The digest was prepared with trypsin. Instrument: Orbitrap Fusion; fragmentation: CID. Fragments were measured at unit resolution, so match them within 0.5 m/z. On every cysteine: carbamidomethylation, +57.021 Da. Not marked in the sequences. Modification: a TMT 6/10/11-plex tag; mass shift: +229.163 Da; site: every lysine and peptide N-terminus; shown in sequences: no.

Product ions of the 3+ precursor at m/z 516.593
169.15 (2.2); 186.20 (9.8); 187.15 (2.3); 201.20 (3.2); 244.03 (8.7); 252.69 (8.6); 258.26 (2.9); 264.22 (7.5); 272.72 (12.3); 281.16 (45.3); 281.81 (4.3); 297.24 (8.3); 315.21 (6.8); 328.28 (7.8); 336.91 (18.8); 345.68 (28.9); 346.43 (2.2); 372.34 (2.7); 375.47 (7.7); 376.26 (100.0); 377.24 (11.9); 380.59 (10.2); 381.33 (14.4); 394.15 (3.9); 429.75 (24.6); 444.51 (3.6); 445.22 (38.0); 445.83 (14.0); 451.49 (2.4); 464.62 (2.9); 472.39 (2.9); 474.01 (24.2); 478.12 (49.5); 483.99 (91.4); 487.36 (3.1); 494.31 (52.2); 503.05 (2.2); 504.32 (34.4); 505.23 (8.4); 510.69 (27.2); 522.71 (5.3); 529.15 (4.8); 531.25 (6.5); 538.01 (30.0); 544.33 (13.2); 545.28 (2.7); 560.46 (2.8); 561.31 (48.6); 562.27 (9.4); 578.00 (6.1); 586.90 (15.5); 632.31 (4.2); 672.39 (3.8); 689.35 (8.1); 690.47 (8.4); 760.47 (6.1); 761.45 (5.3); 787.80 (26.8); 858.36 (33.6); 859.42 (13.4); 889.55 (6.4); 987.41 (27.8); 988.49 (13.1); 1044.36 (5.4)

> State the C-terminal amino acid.
K, that is, lysine.

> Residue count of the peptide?
The peptide has 9 residues.

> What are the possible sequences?
#1 FS(ph)WGAEGQK, very strong, 99%

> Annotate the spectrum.
376.26 (y1), 504.32 (y2), 252.69 (y2++), 561.31 (y3), 281.16 (y3++), 690.47 (y4), 381.33 (y5++), 503.05 (y7++), 394.15 (b4++), 858.36 (b5), 429.75 (b5++), 987.41 (b6), 494.31 (b6++), 1044.36 (b7), 522.71 (b7++), 586.90 (b8++), 487.36 (y2-NH3), 672.39 (y4-H2O), 336.91 (y4-H2O++), 372.34 (y5-H2O++), 632.31 (b3-H3PO4), 689.35 (b4-H3PO4), 760.47 (b5-H3PO4), 889.55 (b6-H3PO4), 445.22 (b6-H3PO4++), 474.01 (b7-H3PO4++), 538.01 (b8-H3PO4++), 345.68 (y4++ or b4-H3PO4++), 544.33 (b2 or y3-NH3), 483.99 (prec-H3PO4+++), 510.69 (prec-H2O+++), 505.23 (y2 isotope), 562.27 (y3 isotope), 859.42 (b5 isotope), 988.49 (b6 isotope)